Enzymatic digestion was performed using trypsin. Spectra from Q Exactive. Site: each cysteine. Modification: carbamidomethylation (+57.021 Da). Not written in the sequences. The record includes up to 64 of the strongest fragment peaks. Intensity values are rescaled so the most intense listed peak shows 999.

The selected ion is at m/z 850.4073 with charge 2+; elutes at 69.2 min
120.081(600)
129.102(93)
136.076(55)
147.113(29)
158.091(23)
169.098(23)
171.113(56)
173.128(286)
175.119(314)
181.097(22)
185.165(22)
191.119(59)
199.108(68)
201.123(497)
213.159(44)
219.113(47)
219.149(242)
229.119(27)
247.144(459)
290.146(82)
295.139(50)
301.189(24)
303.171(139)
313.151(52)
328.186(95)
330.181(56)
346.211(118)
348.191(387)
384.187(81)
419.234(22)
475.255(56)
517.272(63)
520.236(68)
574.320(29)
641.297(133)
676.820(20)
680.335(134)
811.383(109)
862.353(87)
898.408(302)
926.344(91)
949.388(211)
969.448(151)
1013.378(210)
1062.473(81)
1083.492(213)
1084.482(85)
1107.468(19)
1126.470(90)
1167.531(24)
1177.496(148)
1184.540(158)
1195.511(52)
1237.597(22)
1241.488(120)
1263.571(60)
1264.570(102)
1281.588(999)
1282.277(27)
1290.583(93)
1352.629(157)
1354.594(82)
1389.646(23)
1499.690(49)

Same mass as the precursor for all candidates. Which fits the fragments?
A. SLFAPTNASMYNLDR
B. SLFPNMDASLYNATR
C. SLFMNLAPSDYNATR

SLFAPTNASMYNLDR, option A.

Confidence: very strong
Fragment assignments:
- immonium F, 120.081
- immonium Y, 136.076
- y1-NH3+, 158.091
- AP internal, 169.098
- PT-CO internal, 171.113
- a2+, 173.128
- y1+, 175.119
- PT-H2O internal, 181.097
- FA-CO internal, 191.119
- PT internal, 199.108
- b2+, 201.123
- FA internal, 219.113
- LD internal, 229.119
- y2+, 290.146
- PTN-H2O internal, 295.139
- PTN internal, 313.151
- b3-H2O+, 330.181
- b3+, 348.191
- APTN internal, 384.187
- b4+, 419.234
- y4+, 517.272
- y11++, 641.297
- y12++, 676.820
- y5+, 680.335
- y6+, 811.383
- y7+, 898.408
- y8+, 969.448
- y9+, 1083.492
- y10+, 1184.540
- y11-H2O+, 1263.571
- y11-NH3+, 1264.570
- y11+, 1281.588
- y12+, 1352.629
- y13+, 1499.690